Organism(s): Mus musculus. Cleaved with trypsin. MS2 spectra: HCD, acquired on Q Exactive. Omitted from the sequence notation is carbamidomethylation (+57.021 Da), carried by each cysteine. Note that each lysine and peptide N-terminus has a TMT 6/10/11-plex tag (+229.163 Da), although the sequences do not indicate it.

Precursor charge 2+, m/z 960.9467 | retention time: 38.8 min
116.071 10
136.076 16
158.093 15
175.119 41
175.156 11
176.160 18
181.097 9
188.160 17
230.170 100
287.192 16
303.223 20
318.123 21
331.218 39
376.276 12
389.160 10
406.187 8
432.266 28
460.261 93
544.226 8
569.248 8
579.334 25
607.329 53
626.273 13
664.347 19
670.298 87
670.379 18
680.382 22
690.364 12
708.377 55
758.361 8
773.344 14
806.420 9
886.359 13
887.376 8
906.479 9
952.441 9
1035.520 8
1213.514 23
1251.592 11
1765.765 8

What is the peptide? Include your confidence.
TEFTPTETDTYACR, probability 0.99

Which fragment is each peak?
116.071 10 ?
136.076 16 immonium Y
158.093 15 y1-NH3+
175.119 41 y1+
175.156 11 ?
176.160 18 ?
181.097 9 ?
188.160 17 ?
230.170 100 intact tag
287.192 16 ?
303.223 20 a1+
318.123 21 y2-NH3+
331.218 39 b1+
376.276 12 ?
389.160 10 y3-NH3+
406.187 8 y3+
432.266 28 a2+
460.261 93 b2+
544.226 8 PTETD internal
569.248 8 y4+
579.334 25 a3+
607.329 53 b3+
626.273 13 ?
664.347 19 ?
670.298 87 y5+
670.379 18 ?
680.382 22 a4+
690.364 12 b4-H2O+
708.377 55 b4+
758.361 8 ?
773.344 14 ?
806.420 9 ?
886.359 13 ?
887.376 8 ?
906.479 9 b6+
952.441 9 p-NH3++
1035.520 8 b7+
1213.514 23 y10+
1251.592 11 b9+
1765.765 8 ?

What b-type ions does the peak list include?
b1, b2, b3, b4, b6, b7 and b9.

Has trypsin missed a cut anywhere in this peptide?
It has none.

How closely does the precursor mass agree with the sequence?
theoretical_mz=960.9460; error=+0.8 ppm.

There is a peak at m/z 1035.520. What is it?
The annotation at m/z 1035.520 is b7+, which stands for the first 7 residues (TEFTPTE), charge 1+.